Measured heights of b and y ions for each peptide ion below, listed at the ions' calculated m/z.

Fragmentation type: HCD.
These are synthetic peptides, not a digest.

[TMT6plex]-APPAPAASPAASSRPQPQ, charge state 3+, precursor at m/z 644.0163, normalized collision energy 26
147.0764 9 y(1)
244.1292 50 y(2)
469.2405 9 y(4)
519.7700 100 y(10)(2+)
563.2860 23 y(11)(2+)
566.3500 77 b(4)
682.8495 9 y(14)(2+)
712.3737 9 y(6)
731.4042 23 b(14)(2+)
734.4398 14 b(6)
799.4057 27 y(7)
805.4769 18 b(7)
843.9599 50 b(16)(2+)
870.4428 27 y(8)
892.5090 50 b(8)
941.4799 9 y(9)
1038.5327 73 y(10)
1125.5647 14 y(11)

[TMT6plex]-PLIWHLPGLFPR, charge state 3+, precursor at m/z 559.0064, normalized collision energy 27
343.7029 14 y(6)(2+)
400.2449 3 y(7)(2+)
419.2401 1 y(3)
438.7683 100 b(5)(2+)
468.7743 3 y(8)(2+)
495.3103 53 b(6)(2+)
532.3242 1 y(4)
553.3911 8 b(3)
589.3456 4 y(5)
686.3984 92 y(6)
739.4704 14 b(4)
799.4825 10 y(7)
876.5293 5 b(5)
936.5414 2 y(8)
989.6134 3 b(6)

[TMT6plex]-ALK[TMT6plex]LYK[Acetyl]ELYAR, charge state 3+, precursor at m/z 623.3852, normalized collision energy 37
175.1190 36 y(1)
246.1561 5 y(2)
301.2073 15 b(1)
386.2783 16 b(3)(2+)
409.2194 6 y(3)
414.2914 7 b(2)
442.8203 25 b(4)(2+)
522.3035 21 y(4)
524.3520 20 b(5)(2+)
609.4047 38 b(6)(2+)
651.3461 12 y(5)
673.9260 100 b(7)(2+)
727.9321 10 y(9)(2+)
730.4681 50 b(8)(2+)
784.4741 19 y(10)(2+)
811.9998 13 b(9)(2+)
821.4516 12 y(6)
847.5183 16 b(10)(2+)
984.5149 13 y(7)
1097.5990 10 y(8)

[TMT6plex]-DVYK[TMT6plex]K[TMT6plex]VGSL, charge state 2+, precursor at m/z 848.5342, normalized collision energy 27
345.1971 12 b(1)
444.2656 8 b(2)
545.3734 3 y(6)(2+)
607.3289 7 b(3)
626.9051 6 y(7)(2+)
661.4260 26 b(5)(2+)
676.4393 100 y(8)(2+)
710.9602 61 b(6)(2+)
732.4817 8 y(5)
739.4709 20 b(7)(2+)
782.9869 37 b(8)(2+)
964.5868 4 b(4)
1089.7396 3 y(6)
1252.8030 5 y(7)
1351.8713 5 y(8)

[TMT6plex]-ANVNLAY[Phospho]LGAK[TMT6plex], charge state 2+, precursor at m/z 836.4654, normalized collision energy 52
301.2073 87 b(1)
376.2757 21 y(1)
415.2502 100 b(2)
447.3128 8 y(2)
504.3343 12 y(3)
514.3187 23 b(3)
617.4184 3 y(4)
628.3616 37 b(4)
741.4457 8 b(5)
812.4828 5 b(6)

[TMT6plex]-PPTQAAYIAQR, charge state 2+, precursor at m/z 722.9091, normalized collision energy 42
175.1190 100 y(1)
303.1775 14 y(2)
327.2230 5 b(1)
374.2146 22 y(3)
424.2757 2 b(2)
487.2987 13 y(4)
525.3234 10 b(3)
650.3621 9 y(5)
653.3820 30 b(4)
721.3992 14 y(6)
724.4191 38 b(5)
792.4363 15 y(7)
795.4562 71 b(6)
920.4948 9 y(8)
958.5195 43 b(7)
1021.5425 8 y(9)
1071.6036 7 b(8)
1118.5953 47 y(10)
1142.6407 4 b(9)

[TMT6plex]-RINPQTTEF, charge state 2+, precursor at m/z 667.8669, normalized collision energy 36
166.0863 28 y(1)
295.1288 8 y(2)
355.7292 29 b(4)(2+)
386.2713 24 b(1)
396.1765 4 y(3)
419.7585 90 b(5)(2+)
470.2823 69 b(6)(2+)
497.2242 2 y(4)
499.3554 7 b(2)
520.8062 61 b(7)(2+)
585.3275 100 b(8)(2+)
613.3983 59 b(3)
710.4510 8 b(4)
722.3356 13 y(6)
838.5096 41 b(5)
939.5573 18 b(6)
1040.6050 12 b(7)
1169.6476 13 b(8)

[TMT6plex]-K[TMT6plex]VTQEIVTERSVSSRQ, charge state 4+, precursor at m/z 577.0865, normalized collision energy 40
147.0764 6 y(1)
294.2177 12 b(1)(2+)
303.1775 1 y(2)
343.7519 8 b(2)(2+)
390.2096 2 y(3)
394.2757 10 b(3)(2+)
410.2252 10 y(7)(2+)
458.3050 18 b(4)(2+)
474.7465 1 y(8)(2+)
477.2416 10 y(4)
522.8263 64 b(5)(2+)
548.3346 5 b(10)(3+)
574.8046 2 y(10)(2+)
576.3100 5 y(5)
577.3453 100 b(11)(3+)
579.3683 27 b(6)(2+)
587.4281 2 b(1)
610.3681 2 b(12)(3+)
628.9026 15 b(7)(2+)
631.3466 6 y(11)(2+)
639.3787 4 b(13)(3+)
663.3420 13 y(6)
668.3894 8 b(14)(3+)
679.4264 4 b(8)(2+)
695.8679 5 y(12)(2+)
743.9477 3 b(9)(2+)
759.8972 3 y(13)(2+)
810.4210 5 y(14)(2+)
859.9552 4 y(15)(2+)
1044.6454 2 b(5)

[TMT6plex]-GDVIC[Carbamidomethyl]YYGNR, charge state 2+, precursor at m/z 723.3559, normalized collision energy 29
175.1190 57 y(1)
346.1833 10 y(3)
402.2186 100 b(2)
501.2870 46 b(3)
614.3711 54 b(4)
672.3100 8 y(5)
774.4017 46 b(5)
832.3406 33 y(6)
937.4651 54 b(6)
945.4247 31 y(7)
1044.4932 89 y(8)
1100.5284 44 b(7)
1157.5498 9 b(8)
1271.5928 43 b(9)

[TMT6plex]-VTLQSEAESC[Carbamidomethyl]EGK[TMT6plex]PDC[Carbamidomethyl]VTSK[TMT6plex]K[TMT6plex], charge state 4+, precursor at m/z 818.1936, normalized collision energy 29
329.2386 48 b(1)
367.2704 5 y(2)(2+)
376.2757 35 y(1)
410.7865 8 y(3)(2+)
430.2863 27 b(2)
461.3103 10 y(4)(2+)
510.8445 5 y(5)(2+)
543.3704 27 b(3)
584.0215 8 y(9)(3+)
590.8599 80 y(6)(2+)
603.0287 43 y(10)(3+)
646.0428 12 y(11)(3+)
671.4290 45 b(4)
696.8997 100 y(8)(2+)
699.3864 12 y(12)(3+)
728.3971 50 y(13)(3+)
758.4610 22 b(5)
771.4113 10 y(14)(3+)
795.0903 27 y(15)(3+)
820.5657 12 y(3)
838.1046 5 y(16)(3+)
867.1152 27 y(17)(3+)
875.5286 22 y(9)(2+)
887.5035 35 b(6)
904.0394 27 y(10)(2+)
909.8014 20 y(18)(3+)
921.6133 18 y(4)
939.4876 65 b(13)(2+)
947.4961 20 y(19)(3+)
958.5406 25 b(7)
965.4996 10 b(20)(3+)
968.5607 10 y(11)(2+)
981.1786 45 y(20)(3+)
1045.5275 52 b(15)(2+)
1048.5760 20 y(12)(2+)
1087.5833 27 b(8)
1092.0920 35 y(13)(2+)
1156.6133 20 y(14)(2+)
1174.6154 10 b(9)
1180.7124 10 y(6)
1192.1318 22 y(15)(2+)
1256.6532 8 y(16)(2+)
1300.1692 18 y(17)(2+)
1392.7921 35 y(8)
1463.6886 15 b(11)
1471.2643 10 y(20)(2+)

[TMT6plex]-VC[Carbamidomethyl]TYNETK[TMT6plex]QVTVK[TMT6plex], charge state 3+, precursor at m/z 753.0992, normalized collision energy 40
329.2386 46 b(1)
376.2757 100 y(1)
475.3441 21 y(2)
489.2693 22 b(2)
576.3918 49 y(3)
580.8920 6 y(6)(2+)
590.3170 18 b(3)
631.4158 18 y(7)(2+)
675.4603 32 y(4)
727.8893 16 b(8)(2+)
791.9186 27 b(9)(2+)
803.5188 15 y(5)
834.4902 6 y(10)(2+)
841.4528 18 b(10)(2+)
867.4232 21 b(5)
891.9767 12 b(11)(2+)
965.0294 17 y(12)(2+)
996.4658 27 b(6)
1097.5134 13 b(7)

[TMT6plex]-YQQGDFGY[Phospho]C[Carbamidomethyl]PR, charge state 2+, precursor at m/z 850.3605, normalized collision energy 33
175.1190 15 y(1)
272.1717 25 y(2)
393.2336 46 b(1)
432.2024 7 y(3)
521.2921 34 b(2)
649.3507 21 b(3)
675.2320 2 y(4)
706.3721 8 b(4)
732.2535 13 y(5)
821.3991 100 b(5)
879.3219 98 y(6)
968.4675 11 b(6)
994.3488 5 y(7)
1025.4890 14 b(7)
1051.3704 20 y(8)
1268.5187 16 b(8)
1428.5493 9 b(9)
1525.6021 8 b(10)

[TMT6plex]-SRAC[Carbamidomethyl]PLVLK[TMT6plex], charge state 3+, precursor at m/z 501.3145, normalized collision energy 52
237.1553 77 b(2)(2+)
272.6739 11 b(3)(2+)
317.2022 25 b(1)
352.6892 29 b(4)(2+)
376.2757 100 y(1)
401.2156 42 b(5)(2+)
457.7576 22 b(6)(2+)
473.3033 16 b(2)
489.3598 73 y(2)
544.3405 43 b(3)
588.4282 23 y(3)
701.5123 6 y(4)
704.3711 8 b(4)
798.5651 3 y(5)
801.4239 8 b(5)
914.5079 10 b(6)